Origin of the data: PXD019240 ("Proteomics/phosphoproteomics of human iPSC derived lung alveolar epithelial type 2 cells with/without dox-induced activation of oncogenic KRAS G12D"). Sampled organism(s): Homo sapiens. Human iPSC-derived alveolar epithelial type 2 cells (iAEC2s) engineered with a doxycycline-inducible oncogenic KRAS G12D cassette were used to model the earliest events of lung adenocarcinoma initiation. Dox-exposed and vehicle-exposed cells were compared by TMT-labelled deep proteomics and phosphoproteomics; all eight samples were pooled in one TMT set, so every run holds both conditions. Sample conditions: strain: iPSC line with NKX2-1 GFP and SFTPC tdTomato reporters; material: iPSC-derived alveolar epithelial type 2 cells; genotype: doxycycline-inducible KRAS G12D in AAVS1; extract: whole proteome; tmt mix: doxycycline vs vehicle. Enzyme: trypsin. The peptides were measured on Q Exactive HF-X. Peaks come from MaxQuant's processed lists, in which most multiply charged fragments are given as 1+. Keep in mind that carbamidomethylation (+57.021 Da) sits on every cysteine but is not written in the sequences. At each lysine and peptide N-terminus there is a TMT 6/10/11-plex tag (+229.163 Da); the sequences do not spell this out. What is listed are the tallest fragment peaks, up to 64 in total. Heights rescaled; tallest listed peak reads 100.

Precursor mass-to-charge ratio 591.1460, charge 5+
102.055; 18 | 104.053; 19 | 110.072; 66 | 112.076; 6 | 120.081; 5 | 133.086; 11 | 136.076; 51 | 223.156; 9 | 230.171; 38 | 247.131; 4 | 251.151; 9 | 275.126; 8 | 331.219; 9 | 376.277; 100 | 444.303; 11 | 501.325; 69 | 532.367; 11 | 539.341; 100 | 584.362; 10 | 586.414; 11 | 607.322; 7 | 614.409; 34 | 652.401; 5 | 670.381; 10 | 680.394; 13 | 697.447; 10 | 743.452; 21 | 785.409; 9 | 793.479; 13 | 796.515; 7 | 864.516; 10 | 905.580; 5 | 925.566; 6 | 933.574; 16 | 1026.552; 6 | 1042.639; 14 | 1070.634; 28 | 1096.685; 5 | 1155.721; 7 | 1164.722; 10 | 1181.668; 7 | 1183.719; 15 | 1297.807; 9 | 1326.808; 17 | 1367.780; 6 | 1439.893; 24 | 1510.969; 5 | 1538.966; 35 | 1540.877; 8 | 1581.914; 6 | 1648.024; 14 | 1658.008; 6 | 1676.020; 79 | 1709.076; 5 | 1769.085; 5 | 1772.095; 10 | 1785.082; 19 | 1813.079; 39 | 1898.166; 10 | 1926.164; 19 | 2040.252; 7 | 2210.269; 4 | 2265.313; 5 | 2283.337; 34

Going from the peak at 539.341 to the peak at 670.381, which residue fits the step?
Gap: 131.040 | Match: methionine (M) | Residue mass: 131.040

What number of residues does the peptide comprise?
19 residues long.

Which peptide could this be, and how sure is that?
TLGIEPEKLVHHILQDMYK
Match probability: 0.99

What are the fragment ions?
376.277 is y1, 539.341 is y2, 1676.020 is b11, 501.325 is b3, 110.072 is immonium H, 136.076 is immonium Y, 1813.079 is b12, 230.171 is cleaved tag, 1538.966 is b10, 614.409 is b4, 1439.893 is b9, 743.452 is b5, 1785.082 is a12, 104.053 is immonium M, 1926.164 is b13, 102.055 is immonium E, 1326.808 is b8, 933.574 is int. PEKLVH, 1648.024 is a11, 586.414 is a4, 444.303 is b2, 670.381 is y3, 1898.166 is a13, 697.447 is int. PEKL, 584.362 is int. PEK, 331.219 is b1, 251.151 is int. HI, 223.156 is int. HI-CO, 785.409 is y4, 275.126 is int. HH, 796.515 is int. PEKLV, 1026.552 is y6, 1658.008 is b11-H2O, 2265.313 is b16-NH3, 1510.969 is a10, 247.131 is int. HH-CO

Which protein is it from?
THUMP domain-containing protein 1 (THUMPD1, Q9NXG2), residues 132 to 150.

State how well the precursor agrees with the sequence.
Theoretical m/z 591.1457; mass error +0.5 ppm.

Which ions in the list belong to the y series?
y1, y2, y3, y4 and y6.